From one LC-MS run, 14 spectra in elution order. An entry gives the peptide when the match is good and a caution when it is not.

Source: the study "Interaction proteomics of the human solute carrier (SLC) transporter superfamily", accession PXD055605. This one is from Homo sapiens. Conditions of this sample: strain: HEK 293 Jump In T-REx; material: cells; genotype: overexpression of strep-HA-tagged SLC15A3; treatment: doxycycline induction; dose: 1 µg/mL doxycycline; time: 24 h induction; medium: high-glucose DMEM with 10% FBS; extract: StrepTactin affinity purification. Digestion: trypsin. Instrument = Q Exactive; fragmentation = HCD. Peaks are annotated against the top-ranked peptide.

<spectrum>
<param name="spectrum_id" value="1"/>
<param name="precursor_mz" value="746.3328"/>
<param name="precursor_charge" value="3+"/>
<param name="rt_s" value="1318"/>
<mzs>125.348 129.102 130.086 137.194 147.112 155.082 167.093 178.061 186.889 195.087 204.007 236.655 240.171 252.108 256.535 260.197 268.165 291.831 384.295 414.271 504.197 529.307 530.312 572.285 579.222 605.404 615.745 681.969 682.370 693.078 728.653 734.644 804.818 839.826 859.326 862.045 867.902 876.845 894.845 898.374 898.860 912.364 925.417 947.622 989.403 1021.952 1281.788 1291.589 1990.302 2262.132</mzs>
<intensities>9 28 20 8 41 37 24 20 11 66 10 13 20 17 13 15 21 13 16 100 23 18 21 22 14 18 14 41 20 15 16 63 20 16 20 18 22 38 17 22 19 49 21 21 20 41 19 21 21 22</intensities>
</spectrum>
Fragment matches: 147.112 [y1 +K] | 260.197 [y2 +I] | 414.271 [y4 +PG] | 1021.952 [y20++] | 195.087 [b2 +GH] | 252.108 [b3 +G] | 504.197 [b5 +HD] | 804.818 [b15++] | 876.845 [b17++ +SG] | 912.364 [b18++ +A] | 989.403 [b20++ +PG] | 129.102 [y1-H2O] | 130.086 [y1-NH3] | 167.093 [a2] | 268.165 [int. PGI]
Top candidate: GHGHDHEHSHGGYGE(me)SGAPGIK, less likely, 15% / GHGHDHE(me)HSHGGYGESGAPGIK, less likely, 15%

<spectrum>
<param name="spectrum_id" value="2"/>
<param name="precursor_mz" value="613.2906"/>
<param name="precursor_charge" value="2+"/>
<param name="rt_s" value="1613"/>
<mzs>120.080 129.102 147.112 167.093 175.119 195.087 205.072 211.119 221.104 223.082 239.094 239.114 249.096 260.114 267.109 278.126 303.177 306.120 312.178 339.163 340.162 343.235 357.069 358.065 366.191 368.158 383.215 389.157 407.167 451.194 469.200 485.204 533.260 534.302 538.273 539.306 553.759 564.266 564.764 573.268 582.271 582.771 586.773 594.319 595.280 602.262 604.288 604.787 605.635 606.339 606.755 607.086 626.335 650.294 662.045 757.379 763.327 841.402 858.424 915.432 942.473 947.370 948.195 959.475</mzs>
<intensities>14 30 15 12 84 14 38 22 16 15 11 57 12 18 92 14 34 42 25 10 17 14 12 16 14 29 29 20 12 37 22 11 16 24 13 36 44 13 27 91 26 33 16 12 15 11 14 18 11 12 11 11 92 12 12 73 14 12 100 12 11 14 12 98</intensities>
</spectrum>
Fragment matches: 175.119 [y1 +R] | 312.178 [y2 +H] | 383.215 [y3 +A] | 539.306 [y5 +GV] | 626.335 [y6 +S] | 757.379 [y7 +M] | 858.424 [y8 +T] | 959.475 [y9 +T] | 267.109 [b2 +(fo)-TH] | 368.158 [b3 +T] | 469.200 [b4 +T] | 366.191 [y3-NH3] | 841.402 [y8-NH3] | 249.096 [b2-H2O] | 451.194 [b4-H2O] | 239.114 [a2] | 340.162 [a3] | 604.288 [precursor-H2O++] | 604.787 [precursor-H2O++ isotope]
Top candidate: (fo)-THTTMSGVAHR, highly likely, 85%
Calculated mass: 1224.5670 Da
Precursor error: -0.3 ppm
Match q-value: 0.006
From protein: Propionyl-CoA carboxylase beta chain, mitochondrial (PCCB, P05166)

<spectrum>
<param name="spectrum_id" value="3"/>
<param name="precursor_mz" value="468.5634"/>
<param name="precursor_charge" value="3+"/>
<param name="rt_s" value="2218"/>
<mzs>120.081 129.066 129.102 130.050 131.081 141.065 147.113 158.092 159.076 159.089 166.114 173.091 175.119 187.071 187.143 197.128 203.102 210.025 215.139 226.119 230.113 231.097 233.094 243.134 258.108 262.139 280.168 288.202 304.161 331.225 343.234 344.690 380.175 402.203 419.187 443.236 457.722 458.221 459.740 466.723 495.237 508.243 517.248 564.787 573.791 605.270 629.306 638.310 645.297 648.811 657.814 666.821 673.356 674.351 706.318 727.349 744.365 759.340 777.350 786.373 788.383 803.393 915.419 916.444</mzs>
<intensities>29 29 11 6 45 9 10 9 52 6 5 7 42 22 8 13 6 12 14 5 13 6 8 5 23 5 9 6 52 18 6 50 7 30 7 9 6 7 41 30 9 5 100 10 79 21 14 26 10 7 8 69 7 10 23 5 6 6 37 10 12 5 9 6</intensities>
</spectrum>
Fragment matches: none made
Top candidate: unknown

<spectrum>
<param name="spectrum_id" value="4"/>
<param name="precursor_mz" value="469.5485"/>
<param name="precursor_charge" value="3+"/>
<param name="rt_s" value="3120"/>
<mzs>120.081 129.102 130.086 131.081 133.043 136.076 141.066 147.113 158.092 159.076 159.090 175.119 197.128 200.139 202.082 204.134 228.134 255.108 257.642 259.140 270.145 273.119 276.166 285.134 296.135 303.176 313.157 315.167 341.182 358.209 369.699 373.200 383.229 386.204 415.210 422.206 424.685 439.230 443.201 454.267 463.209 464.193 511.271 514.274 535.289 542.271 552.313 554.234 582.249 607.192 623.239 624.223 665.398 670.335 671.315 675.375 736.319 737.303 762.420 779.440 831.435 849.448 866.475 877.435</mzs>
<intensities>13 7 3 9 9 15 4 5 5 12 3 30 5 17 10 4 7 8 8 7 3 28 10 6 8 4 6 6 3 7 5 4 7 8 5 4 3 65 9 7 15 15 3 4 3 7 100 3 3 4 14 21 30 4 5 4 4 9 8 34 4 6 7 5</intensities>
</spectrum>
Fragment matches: 175.119 [y1 +R] | 303.176 [y2 +Q] | 463.209 [y3 +C(cam)] | 623.239 [y4 +C(cam)] | 736.319 [y5 +L] | 159.076 [b2 +GT] | 296.135 [b3 +H] | 443.201 [b4 +F] | 542.271 [b5 +V] | 671.315 [b6 +Q(deam)] | 158.092 [y1-NH3] | 141.066 [b2-H2O] | 131.081 [a2] | 415.210 [a4] | 514.274 [a5] | 120.081 [imm F] | 133.043 [imm C(cam)]
Top candidate: GTHFVQ(deam)LC(cam)C(cam)QR, about even, 60% / GTHFVQLC(cam)C(cam)Q(deam)R, about even, 40%
From protein: Methylcrotonoyl-CoA carboxylase beta chain, mitochondrial (MCCC2, Q9HCC0)

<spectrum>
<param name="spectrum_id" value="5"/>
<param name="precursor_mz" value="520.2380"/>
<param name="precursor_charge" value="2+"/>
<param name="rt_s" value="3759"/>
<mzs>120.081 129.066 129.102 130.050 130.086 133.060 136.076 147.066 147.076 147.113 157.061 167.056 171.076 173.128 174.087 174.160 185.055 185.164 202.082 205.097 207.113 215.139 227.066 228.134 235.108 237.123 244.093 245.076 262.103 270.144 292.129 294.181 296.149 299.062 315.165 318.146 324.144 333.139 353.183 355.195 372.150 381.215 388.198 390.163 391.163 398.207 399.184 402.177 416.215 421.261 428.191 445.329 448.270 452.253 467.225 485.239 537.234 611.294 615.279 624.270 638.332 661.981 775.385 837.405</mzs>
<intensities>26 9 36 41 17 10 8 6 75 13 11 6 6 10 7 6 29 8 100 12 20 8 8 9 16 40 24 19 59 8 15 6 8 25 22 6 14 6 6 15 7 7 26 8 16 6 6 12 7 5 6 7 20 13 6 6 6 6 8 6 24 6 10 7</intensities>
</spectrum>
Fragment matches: 147.076 [y1 +Q] | 262.103 [y2 +D] | 333.139 [y3 +A] | 390.163 [y4 +G] | 537.234 [y5 +F] | 624.270 [y6 +S] | 202.082 [b2 +SN] | 315.165 [b3 +L] | 416.215 [b4 +T] | 129.066 [y1-H2O] | 130.050 [y1-NH3] | 244.093 [y2-H2O] | 245.076 [y2-NH3] | 372.150 [y4-H2O] | 185.055 [b2-NH3] | 398.207 [b4-H2O] | 399.184 [b4-NH3] | 485.239 [b5-H2O] | 174.087 [a2] | 205.097 [int. FG] | 207.113 [int. SF-CO] | 215.139 [int. LT] | 228.134 [int. NL] | 235.108 [int. SF] | 292.129 [int. SFG] | 391.163 [int. FGAD] | 120.081 [imm F]
Top candidate: SNLTSFGADQ, almost certain, 99%
Calculated mass: 1038.4618 Da
Precursor error: -0.3 ppm
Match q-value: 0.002
From protein: Solute carrier family 15 member 3 (SLC15A3, Q8IY34)

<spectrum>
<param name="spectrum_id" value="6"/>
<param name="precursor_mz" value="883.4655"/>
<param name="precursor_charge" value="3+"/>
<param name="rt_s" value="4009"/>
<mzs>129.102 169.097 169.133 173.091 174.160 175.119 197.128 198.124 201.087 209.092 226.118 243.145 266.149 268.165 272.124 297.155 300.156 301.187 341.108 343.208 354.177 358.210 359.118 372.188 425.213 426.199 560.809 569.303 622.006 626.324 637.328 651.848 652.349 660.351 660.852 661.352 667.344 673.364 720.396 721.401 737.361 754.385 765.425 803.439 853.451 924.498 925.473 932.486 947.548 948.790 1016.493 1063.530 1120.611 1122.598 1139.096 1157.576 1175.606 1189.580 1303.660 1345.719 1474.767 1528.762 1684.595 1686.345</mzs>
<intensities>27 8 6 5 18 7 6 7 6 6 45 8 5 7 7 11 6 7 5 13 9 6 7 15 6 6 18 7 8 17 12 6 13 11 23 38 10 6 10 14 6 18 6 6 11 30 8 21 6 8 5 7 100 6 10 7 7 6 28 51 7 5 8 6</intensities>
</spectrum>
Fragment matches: 175.119 [y1 +R] | 343.208 [y3 +PA] | 569.303 [y5 +PE] | 626.324 [y6 +G] | 754.385 [y7 +Q] | 853.451 [y8 +V] | 1120.611 [y11 +PVA] | 560.809 [y11++] | 1345.719 [y13 +PQ] | 673.364 [y13++] | 1139.096 [y22++] | 243.145 [b2 +NK] | 372.188 [b3 +E] | 637.328 [b6 +PPA] | 1175.606 [b11] | 1303.660 [b12 +Q] | 1528.762 [b14 +PQ] | 737.361 [y7-NH3] | 226.118 [b2-NH3] | 354.177 [b3-H2O] | 169.097 [int. PA] | 169.133 [int. PV-CO] | 197.128 [int. PV] | 266.149 [int. PPA] | 268.165 [int. PVA] | 297.155 [int. PAQ] | 426.199 [int. PAQQ(deam)] | 667.344 [int. PAQQ(deam)LQ]
Top candidate: NKEPPAPAQQ(deam)LQPQPVAVQGPEPAR, about even, 50% / NKEPPAPAQ(deam)QLQPQPVAVQGPEPAR, less likely, 30% / NKEPPAPAQQLQ(deam)PQPVAVQGPEPAR, less likely, 15%
From protein: Putative divalent cation/proton antiporter TMEM165 (TMEM165, Q9HC07)

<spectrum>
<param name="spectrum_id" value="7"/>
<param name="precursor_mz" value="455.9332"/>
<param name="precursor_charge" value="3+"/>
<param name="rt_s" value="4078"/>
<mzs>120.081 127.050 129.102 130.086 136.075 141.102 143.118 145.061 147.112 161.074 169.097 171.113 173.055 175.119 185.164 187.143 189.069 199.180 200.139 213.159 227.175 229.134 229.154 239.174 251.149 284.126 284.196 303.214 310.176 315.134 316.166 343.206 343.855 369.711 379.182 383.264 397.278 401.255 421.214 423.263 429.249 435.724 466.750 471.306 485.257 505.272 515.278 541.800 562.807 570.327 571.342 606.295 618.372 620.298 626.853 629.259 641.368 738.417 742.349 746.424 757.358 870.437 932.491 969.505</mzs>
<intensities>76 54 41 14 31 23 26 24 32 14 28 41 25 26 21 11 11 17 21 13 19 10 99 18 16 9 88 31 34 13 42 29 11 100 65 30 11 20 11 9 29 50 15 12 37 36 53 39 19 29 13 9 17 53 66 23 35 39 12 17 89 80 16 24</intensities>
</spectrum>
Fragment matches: 147.112 [y1 +K] | 303.214 [y2 +R] | 505.272 [y4 +SD] | 620.298 [y5 +D] | 757.358 [y6 +H] | 379.182 [y6++] | 870.437 [y7 +L] | 435.724 [y7++] | 969.505 [y8 +V] | 485.257 [y8++] | 541.800 [y9++ +L] | 626.853 [y11++ +GL] | 171.113 [b2 +LG] | 284.196 [b3 +L] | 397.278 [b4 +L] | 129.102 [y1-H2O] | 130.086 [y1-NH3] | 143.118 [a2] | 383.264 [int. GLLV]
Top candidate: LGLLVLHDSDRK, almost certain, 99%
Calculated mass: 1364.7776 Da
Precursor error: +0.1 ppm
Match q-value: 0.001
From protein: Molybdate-anion transporter (MFSD5, Q6N075)

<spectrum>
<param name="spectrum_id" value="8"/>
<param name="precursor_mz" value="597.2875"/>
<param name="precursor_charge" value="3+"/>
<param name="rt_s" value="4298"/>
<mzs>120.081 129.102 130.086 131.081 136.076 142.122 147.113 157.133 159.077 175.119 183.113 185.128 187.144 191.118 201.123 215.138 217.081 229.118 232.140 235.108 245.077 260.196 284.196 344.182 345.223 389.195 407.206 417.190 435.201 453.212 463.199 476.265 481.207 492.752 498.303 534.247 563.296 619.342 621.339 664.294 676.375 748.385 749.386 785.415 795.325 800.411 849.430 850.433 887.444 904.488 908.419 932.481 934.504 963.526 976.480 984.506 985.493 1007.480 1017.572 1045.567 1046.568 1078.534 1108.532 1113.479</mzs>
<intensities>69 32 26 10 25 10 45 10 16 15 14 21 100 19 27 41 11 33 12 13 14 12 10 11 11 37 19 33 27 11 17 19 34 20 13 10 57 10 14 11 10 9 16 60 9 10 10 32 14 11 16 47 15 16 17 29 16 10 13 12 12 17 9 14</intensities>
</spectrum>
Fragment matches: 175.119 [y1 +R] | 232.140 [y2 +G] | 345.223 [y3 +L] | 476.265 [y4 +M] | 563.296 [y5 +S] | 676.375 [y6 +L] | 1007.480 [y9 +TDD] | 1108.532 [y10 +T] | 215.138 [b2 +IT] | 187.144 [a2]
Top candidate: ITAEHETTDDLSMLGR selected as M+1, almost certain, 99%
Calculated mass: 1787.8360 Da
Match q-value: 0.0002
From protein: Potassium voltage-gated channel subfamily KQT member 5 (KCNQ5, Q9NR82)

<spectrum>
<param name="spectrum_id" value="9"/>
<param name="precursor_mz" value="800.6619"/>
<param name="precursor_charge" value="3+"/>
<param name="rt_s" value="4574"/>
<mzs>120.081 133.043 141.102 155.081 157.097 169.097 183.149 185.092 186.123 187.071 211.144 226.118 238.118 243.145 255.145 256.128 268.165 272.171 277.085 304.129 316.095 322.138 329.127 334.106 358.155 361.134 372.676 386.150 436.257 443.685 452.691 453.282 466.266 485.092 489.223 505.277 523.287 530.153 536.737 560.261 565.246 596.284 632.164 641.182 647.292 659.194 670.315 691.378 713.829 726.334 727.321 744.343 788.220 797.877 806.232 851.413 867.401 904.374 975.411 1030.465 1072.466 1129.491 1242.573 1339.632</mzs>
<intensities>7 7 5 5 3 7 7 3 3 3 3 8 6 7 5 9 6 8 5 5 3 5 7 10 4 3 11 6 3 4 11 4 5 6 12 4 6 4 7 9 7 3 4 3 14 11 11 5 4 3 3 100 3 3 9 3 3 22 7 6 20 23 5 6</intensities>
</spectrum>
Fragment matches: 272.171 [y2 +PR] | 489.223 [y4 +GC(cam)] | 560.261 [y5 +A] | 647.292 [y6 +S] | 744.343 [y7 +P] | 372.676 [y7++] | 904.374 [y8 +C(cam)] | 452.691 [y8++] | 975.411 [y9 +A] | 1072.466 [y10 +P] | 536.737 [y10++] | 1129.491 [y11 +G] | 565.246 [y11++] | 1242.573 [y12 +L] | 1339.632 [y13 +P] | 670.315 [y13++] | 713.829 [y14++ +S] | 797.877 [y16++ +PA] | 322.138 [b3 +SSF] | 530.153 [b5 +C(triox)G] | 659.194 [b6 +E] | 806.232 [b7 +M(ox)] | 255.145 [y2-NH3] | 726.334 [y7-H2O] | 727.321 [y7-NH3] | 443.685 [y8-H2O++] | 304.129 [b3-H2O] | 641.182 [b6-H2O] | 788.220 [b7-H2O] | 141.102 [int. PA-CO] | 155.081 [int. GP] | 157.097 [int. SP-CO] | 169.097 [int. PA] | 183.149 [int. PL-CO] | 185.092 [int. SP] | 187.071 [int. GE] | 211.144 [int. PL] | 226.118 [int. GPA] | 238.118 [int. PAS-H2O] | 256.128 [int. PAS] | 268.165 [int. PLG] | 277.085 [int. EM(ox)] | 316.095 [int. GEM(ox)-H2O] | 329.127 [int. PAC(cam)] | 334.106 [int. GEM(ox)] | 386.150 [int. GPAC(cam)] | 436.257 [int. PLGPA] | 466.266 [int. PASPL] | 523.287 [int. PASPLG] | 596.284 [int. PLGPAC(cam)] | 120.081 [imm F] | 133.043 [imm C(cam)]
Top candidate: SSFC(triox)GEM(ox)PASPLGPAC(cam)PSAGC(cam)PR, highly likely, 85%
Calculated mass: 2398.9650 Da
Precursor error: -0.5 ppm
From protein: Solute carrier family 15 member 3 (SLC15A3, Q8IY34)

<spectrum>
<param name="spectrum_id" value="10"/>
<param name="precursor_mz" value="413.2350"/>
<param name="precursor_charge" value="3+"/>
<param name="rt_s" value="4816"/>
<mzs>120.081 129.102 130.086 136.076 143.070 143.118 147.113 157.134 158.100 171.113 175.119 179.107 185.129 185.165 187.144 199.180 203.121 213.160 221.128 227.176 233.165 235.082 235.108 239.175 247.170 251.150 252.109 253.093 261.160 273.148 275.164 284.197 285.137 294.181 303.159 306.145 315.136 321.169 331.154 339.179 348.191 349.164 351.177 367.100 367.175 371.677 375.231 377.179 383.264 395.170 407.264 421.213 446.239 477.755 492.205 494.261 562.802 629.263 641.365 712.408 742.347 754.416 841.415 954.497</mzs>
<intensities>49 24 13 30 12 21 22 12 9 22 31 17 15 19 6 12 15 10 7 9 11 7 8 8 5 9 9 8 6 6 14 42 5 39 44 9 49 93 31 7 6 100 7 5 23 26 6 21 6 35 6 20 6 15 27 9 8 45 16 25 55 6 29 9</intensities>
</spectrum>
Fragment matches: 175.119 [y1 +R] | 377.179 [y3 +SD] | 492.205 [y4 +D] | 629.263 [y5 +H] | 315.136 [y5++] | 742.347 [y6 +L] | 371.677 [y6++] | 841.415 [y7 +V] | 421.213 [y7++] | 954.497 [y8 +L] | 477.755 [y8++] | 562.802 [y10++ +GL] | 171.113 [b2 +LG] | 284.197 [b3 +L] | 143.118 [a2] | 383.264 [int. GLLV]
Top candidate: LGLLVLHDSDR, almost certain, 99%
Calculated mass: 1236.6826 Da
Precursor error: +0.4 ppm
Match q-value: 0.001
From protein: Molybdate-anion transporter (MFSD5, Q6N075)

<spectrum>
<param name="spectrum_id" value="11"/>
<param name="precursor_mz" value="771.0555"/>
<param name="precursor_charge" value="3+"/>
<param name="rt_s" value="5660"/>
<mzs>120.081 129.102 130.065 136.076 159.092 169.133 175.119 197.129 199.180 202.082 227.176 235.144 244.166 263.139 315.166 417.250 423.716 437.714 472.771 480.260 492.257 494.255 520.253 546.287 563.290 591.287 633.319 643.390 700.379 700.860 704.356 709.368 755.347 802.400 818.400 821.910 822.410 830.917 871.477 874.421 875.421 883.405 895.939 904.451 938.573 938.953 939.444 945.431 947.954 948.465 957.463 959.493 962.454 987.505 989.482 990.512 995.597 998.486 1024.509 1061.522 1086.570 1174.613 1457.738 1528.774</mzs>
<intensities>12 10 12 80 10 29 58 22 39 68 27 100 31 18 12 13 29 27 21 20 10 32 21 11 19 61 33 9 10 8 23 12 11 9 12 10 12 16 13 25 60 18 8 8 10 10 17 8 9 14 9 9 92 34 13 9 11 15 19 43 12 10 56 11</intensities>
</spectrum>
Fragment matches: 175.119 [y1 +R] | 472.771 [y8++] | 709.368 [y12++] | 802.400 [y14++ +AD] | 830.917 [y15++ +G] | 904.451 [y16++ +F] | 947.954 [y17++ +S] | 998.486 [y18++ +T] | 202.082 [b2 +SN] | 315.166 [b3 +L] | 700.860 [y12-NH3++] | 821.910 [y15-H2O++] | 895.939 [y16-NH3++] | 938.953 [y17-H2O++] | 939.444 [y17-NH3++] | 989.482 [y18-H2O++] | 120.081 [imm F] | 822.410 [y15-H2O++ isotope]
Top candidate: SNLTSFGADQVMDLGRDATRR selected as M+1, highly likely, 90%
Calculated mass: 2309.1182 Da
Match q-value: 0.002
From protein: Solute carrier family 15 member 3 (SLC15A3, Q8IY34)

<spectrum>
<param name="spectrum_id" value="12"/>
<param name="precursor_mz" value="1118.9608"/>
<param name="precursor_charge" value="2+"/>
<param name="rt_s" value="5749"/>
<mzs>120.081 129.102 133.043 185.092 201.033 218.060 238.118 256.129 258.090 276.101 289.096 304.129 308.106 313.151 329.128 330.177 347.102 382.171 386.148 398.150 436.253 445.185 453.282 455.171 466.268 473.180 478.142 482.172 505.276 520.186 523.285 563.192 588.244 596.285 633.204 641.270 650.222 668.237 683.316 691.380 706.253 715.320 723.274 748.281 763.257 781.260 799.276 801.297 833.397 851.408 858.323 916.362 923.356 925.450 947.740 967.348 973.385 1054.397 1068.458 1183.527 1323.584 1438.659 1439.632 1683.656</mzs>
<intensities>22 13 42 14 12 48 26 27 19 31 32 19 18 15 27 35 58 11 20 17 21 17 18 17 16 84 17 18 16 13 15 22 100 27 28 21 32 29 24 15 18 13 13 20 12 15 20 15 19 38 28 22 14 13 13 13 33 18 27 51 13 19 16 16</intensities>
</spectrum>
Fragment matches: 276.101 [y2 +C(cam)P] | 588.244 [y6] | 748.281 [y7 +C(cam)] | 916.362 [y9 +PA] | 973.385 [y10 +G] | 1183.527 [y12 +PL] | 1438.659 [y15 +PAS] | 482.172 [b4] | 668.237 [b6 +GE] | 799.276 [b7 +M] | 1054.397 [b10 +PAS] | 258.090 [y2-H2O] | 386.148 [y4-H2O] | 473.180 [y5-H2O] | 801.297 [y8-H2O] | 1068.458 [y11-H2O] | 1323.584 [y14-H2O] | 304.129 [b3-H2O] | 650.222 [b6-H2O] | 781.260 [b7-H2O] | 238.118 [int. PAS-H2O] | 256.129 [int. PAS] | 289.096 [int. AGC(cam)] | 313.151 [int. PSAG] | 329.128 [int. PAC(cam)] | 347.102 [int. C(cam)GE] | 436.253 [int. PLGPA] | 466.268 [int. PASPL] | 478.142 [int. C(cam)GEM] | 523.285 [int. PASPLG] | 596.285 [int. PLGPAC(cam)] | 120.081 [imm F] | 133.043 [imm C(cam)]
Top candidate: SSFC(cam)GEMPASPLGPAC(cam)PSAGC(cam)P, highly likely, 90%
Calculated mass: 2235.9057 Da
Precursor error: +0.6 ppm
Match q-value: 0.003
From protein: Solute carrier family 15 member 3 (SLC15A3, Q8IY34)

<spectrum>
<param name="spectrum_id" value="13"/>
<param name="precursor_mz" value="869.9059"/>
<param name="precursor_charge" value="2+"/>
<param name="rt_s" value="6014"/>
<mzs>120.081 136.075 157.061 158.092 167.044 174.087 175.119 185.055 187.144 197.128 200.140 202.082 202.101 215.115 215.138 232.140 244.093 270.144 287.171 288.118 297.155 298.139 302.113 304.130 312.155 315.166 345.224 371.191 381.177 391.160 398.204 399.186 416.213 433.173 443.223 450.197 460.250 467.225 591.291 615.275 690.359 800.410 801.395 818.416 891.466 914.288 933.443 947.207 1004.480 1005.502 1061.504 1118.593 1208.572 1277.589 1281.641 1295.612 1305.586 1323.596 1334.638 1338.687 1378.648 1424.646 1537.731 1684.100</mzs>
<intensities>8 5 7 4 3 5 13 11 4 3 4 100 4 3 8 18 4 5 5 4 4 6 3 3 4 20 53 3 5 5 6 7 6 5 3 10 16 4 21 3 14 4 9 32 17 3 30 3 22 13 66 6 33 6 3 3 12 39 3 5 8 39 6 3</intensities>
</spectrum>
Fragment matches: 175.119 [y1 +R] | 232.140 [y2 +G] | 345.224 [y3 +L] | 460.250 [y4 +D] | 591.291 [y5 +M] | 690.359 [y6 +V] | 818.416 [y7 +Q] | 933.443 [y8 +D] | 467.225 [y8++] | 1004.480 [y9 +A] | 1061.504 [y10 +G] | 1208.572 [y11 +F] | 1323.596 [y12 +S(fo)] | 1424.646 [y13 +T] | 1537.731 [y14 +L] | 202.082 [b2 +SN] | 315.166 [b3 +L] | 416.213 [b4 +T] | 158.092 [y1-NH3] | 215.115 [y2-NH3] | 443.223 [y4-NH3] | 800.410 [y7-H2O] | 801.395 [y7-NH3] | 1305.586 [y12-H2O] | 185.055 [b2-NH3] | 297.155 [b3-H2O] | 298.139 [b3-NH3] | 398.204 [b4-H2O] | 399.186 [b4-NH3] | 174.087 [a2] | 287.171 [a3] | 187.144 [int. LT-CO] | 197.128 [int. LT-H2O] | 215.138 [int. LT] | 244.093 [int. DQ] | 391.160 [int. S(fo)FGA] | 120.081 [imm F]
Top candidate: SNLTS(fo)FGADQVMDLGR, highly likely, 90%
Calculated mass: 1737.7992 Da
Precursor error: -1.1 ppm
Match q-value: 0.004
From protein: Solute carrier family 15 member 3 (SLC15A3, Q8IY34)

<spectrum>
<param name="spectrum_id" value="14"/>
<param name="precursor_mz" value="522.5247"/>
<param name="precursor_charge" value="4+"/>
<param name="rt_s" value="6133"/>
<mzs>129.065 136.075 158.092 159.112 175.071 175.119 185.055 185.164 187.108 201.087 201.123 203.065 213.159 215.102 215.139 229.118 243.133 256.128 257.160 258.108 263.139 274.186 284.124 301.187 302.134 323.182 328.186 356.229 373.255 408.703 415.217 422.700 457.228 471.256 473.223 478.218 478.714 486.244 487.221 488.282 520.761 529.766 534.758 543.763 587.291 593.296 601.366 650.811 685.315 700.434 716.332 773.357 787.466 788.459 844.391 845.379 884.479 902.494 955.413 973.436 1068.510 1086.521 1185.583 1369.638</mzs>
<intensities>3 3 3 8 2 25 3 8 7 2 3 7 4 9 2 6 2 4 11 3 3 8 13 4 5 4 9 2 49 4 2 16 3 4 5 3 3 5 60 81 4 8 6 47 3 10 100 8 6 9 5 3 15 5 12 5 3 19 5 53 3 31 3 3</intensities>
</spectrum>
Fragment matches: 175.119 [y1 +R] | 787.466 [y7] | 902.494 [y8 +D] | 203.065 [b2 +SD] | 844.391 [b8] | 422.700 [b8++] | 973.436 [b9 +E] | 487.221 [b9++] | 1185.583 [b11 +VL] | 593.296 [b11++] | 650.811 [b12++ +D] | 158.092 [y1-NH3] | 884.479 [y8-H2O] | 185.055 [b2-H2O] | 955.413 [b9-H2O] | 478.218 [b9-H2O++] | 478.714 [b9-NH3++] | 175.071 [a2]
Top candidate: SDLE(me)AKEGEVLDELSLLGR, less likely, 15% / SDLEAKE(me)GEVLDELSLLGR, less likely, 15%